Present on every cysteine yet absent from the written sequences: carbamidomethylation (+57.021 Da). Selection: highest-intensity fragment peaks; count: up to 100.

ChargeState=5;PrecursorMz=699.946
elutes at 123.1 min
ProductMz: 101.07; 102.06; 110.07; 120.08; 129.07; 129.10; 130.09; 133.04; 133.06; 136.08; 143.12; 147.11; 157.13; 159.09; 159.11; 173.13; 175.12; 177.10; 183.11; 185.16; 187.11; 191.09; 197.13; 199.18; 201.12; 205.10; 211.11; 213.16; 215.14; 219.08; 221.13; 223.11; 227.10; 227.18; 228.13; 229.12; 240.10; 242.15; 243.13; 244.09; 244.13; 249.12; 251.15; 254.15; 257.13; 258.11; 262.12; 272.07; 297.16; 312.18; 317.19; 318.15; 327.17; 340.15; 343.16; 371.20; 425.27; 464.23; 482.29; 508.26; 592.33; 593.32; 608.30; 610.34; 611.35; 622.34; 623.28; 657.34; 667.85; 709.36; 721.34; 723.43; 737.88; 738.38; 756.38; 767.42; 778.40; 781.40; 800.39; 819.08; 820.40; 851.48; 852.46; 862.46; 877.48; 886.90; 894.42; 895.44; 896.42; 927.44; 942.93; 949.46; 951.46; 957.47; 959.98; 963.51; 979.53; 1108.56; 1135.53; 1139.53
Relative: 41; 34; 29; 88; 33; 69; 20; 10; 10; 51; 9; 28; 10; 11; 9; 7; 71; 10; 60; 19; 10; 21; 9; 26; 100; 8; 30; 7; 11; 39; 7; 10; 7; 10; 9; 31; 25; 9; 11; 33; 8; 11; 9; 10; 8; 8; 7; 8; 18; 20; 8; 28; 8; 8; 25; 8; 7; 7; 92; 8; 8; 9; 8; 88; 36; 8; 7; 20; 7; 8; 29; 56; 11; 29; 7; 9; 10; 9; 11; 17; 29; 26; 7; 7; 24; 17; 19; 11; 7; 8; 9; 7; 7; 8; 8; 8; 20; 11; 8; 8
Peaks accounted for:
  101.07 imm(Q)
  102.06 a1
  110.07 imm(H)
  133.04 imm(C(cam))
  175.12 y1
  201.12 a2
  211.11 b2-H2O
  229.12 b2
  297.16 y5-NH3(2+)
  312.18 y2
  340.15 b3-H2O
  371.20 int. ELQ
  425.27 y3
  482.29 y4
  593.32 y5-NH3
  610.34 y5
  723.43 y6
  781.40 y19(3+)
  851.48 y7
  942.93 b15-H2O(2+)
  979.53 y8
Candidate peptides:
- EVECQQEHIHELQELKDQLEQQLQGLHR selected as M+1	25%
- EVECQQEHIHELQELKDQLEQ[+0.9840]QLQGLHR	15%
- EVECQ[+0.9840]QEHIHELQELKDQLEQQLQGLHR	10%
- EVECQQ[+0.9840]EHIHELQELKDQLEQQLQGLHR	10%
- none of these	40%
Neutral mass: 3494.694 Da (M+1 peak)

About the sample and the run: Biological source: Homo sapiens. Centrosomes purified from human material in two independent preparations; proteins analysed by nanoLC-MS/MS on a Q Exactive. Experimental condition: material: purified centrosomes; extract: centrosome fraction; method: nanoLC-MS/MS, Q Exactive. Digestion enzyme: trypsin. Fragmentation mode: HCD.